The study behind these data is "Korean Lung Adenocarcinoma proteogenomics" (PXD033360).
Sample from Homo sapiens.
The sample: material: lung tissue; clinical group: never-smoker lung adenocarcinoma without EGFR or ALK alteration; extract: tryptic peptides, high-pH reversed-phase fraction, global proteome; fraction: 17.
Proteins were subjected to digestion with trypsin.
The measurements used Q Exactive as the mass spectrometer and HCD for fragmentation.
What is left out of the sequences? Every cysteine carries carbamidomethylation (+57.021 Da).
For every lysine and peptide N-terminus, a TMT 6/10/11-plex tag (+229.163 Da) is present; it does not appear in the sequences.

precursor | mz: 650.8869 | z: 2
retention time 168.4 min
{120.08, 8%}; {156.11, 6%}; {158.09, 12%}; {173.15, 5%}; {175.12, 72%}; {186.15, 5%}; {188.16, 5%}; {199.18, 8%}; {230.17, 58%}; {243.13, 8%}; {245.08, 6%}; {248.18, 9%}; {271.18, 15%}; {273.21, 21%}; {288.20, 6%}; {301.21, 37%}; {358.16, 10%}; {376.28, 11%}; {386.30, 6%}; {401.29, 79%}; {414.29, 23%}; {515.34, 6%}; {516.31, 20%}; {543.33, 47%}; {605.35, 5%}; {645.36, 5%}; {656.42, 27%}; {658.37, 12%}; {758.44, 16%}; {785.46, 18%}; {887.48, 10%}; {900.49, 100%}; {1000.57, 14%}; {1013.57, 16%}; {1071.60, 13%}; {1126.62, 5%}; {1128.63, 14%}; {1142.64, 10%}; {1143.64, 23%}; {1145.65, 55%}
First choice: AIELEDLLR - firm
Calculated mass: 1299.7601 Da | Error: -0.7 ppm | Share of listed intensity explained: 76% | Bond coverage: 8 of 8 | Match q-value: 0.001 | Species: Homo sapiens | Specificity: one end was not made by the enzyme | Residues the ladder does not order: none
Ion assignments: 900.49: b6, 401.29: y3, 175.12: y1, 230.17: tag ion, 543.33: b3, 301.21: b1, 656.42: b4, 414.29: b2, 273.21: a1, 516.31: y4, 785.46: b5, 1013.57: b7, 758.44: y6, 271.18: y2-17, 1000.57: y8, 158.09: y1-17, 358.16: internal-LED, 887.48: y7, 243.13: internal-IE, 288.20: y2, 386.30: a2, 245.08: internal-ED, 515.34: a3, 645.36: y5